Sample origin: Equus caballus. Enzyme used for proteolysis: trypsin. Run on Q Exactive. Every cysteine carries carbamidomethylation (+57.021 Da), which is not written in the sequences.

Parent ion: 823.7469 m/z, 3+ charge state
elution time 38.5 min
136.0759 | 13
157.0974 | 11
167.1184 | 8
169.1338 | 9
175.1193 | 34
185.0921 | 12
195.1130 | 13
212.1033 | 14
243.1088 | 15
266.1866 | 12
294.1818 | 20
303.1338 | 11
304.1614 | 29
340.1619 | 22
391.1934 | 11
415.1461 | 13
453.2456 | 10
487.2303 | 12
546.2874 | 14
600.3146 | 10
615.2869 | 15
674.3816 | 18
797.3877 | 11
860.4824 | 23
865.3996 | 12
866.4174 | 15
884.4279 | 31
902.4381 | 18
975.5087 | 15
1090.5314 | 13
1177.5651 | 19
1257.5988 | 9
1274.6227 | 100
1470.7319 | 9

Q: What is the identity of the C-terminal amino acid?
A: R, arginine.

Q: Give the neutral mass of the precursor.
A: 2468.219 Da, where the mass equals 3 times (m/z − 1.00728).

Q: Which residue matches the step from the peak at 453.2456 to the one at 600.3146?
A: That is a gap of 147.0690, so it matches phenylalanine (F) (residue mass 147.0684).

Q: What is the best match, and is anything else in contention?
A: IPNQFQSSPPVPSDDSVKIEER
Confidence in the match: 99%
Also possible: none found

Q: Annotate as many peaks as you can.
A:
175.1193  y1
304.1614  y2
546.2874  y4
674.3816  y5
860.4824  y7
975.5087  y8
1090.5314  y9
1177.5651  y10
1274.6227  y11
1470.7319  y13
453.2456  b4
600.3146  b5
902.4381  b8
1257.5988  y11-NH3
797.3877  b7-H2O
884.4279  b8-H2O
157.0974  SP-CO internal
167.1184  PP-CO internal
185.0921  SP internal
195.1130  PP internal
212.1033  PN internal
243.1088  NQ internal
294.1818  PPV internal
340.1619  PNQ internal
415.1461  PSDD internal
487.2303  PNQF internal
615.2869  PNQFQ internal

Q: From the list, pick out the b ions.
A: b4, b5 and b8.